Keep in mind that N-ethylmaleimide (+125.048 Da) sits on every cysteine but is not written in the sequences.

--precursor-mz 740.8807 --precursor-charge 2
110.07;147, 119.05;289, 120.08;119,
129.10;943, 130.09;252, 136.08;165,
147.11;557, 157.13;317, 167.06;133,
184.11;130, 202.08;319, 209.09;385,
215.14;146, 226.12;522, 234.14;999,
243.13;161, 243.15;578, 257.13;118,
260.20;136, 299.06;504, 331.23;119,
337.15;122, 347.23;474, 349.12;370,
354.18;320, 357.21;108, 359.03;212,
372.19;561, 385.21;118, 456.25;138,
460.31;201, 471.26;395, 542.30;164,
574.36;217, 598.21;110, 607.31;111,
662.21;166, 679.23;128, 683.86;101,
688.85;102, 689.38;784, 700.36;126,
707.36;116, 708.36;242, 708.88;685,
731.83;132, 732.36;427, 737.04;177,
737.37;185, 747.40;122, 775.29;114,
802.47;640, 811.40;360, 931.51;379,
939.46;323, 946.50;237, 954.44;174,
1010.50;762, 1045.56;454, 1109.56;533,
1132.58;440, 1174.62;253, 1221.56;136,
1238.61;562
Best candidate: NKEVAQGFM(ox)EAIK (probable)
PTMs: oxidation on M9; Formula: C64H105N17O21S; Theoretical neutral mass: 1479.7392 Da; Error: +5.2 ppm; Explained intensity: 49%; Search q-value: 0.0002; Protein's organism: Drosophila melanogaster; Measured neutral mass: 1479.747 Da; Order not shown by the fragments: G7-F8, M9-E10
Assignments:
mz,ion
120.08,imm F
129.10,y1-H2O
130.09,y1-NH3
147.11,y1
226.12,b2-NH3
243.15,b2
257.13,int AQG
260.20,y2
331.23,y3
354.18,b3-H2O
357.21,int KEV
372.19,b3
471.26,b4
542.30,b5
607.31,y5
683.86,y12^2
708.88,p-CH4SO^2
732.36,p-NH3^2
747.40,y7-CH4SO
811.40,y7
939.46,y8
946.50,y9-CH4SO
1010.50,y9
1109.56,y10
1174.62,y11-CH4SO
1221.56,b11
1238.61,y11

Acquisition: The sample was sourced from Drosophila melanogaster. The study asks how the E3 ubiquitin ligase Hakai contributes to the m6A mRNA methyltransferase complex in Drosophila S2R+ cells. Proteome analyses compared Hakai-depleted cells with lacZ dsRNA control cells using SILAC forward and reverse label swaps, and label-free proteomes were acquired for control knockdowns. Sample details: strain: S2R+; material: cells; genotype: control knockdown (lacZ dsRNA). The protease used was trypsin. Tandem mass spectra were obtained on Q Exactive Plus by means of HCD fragmentation.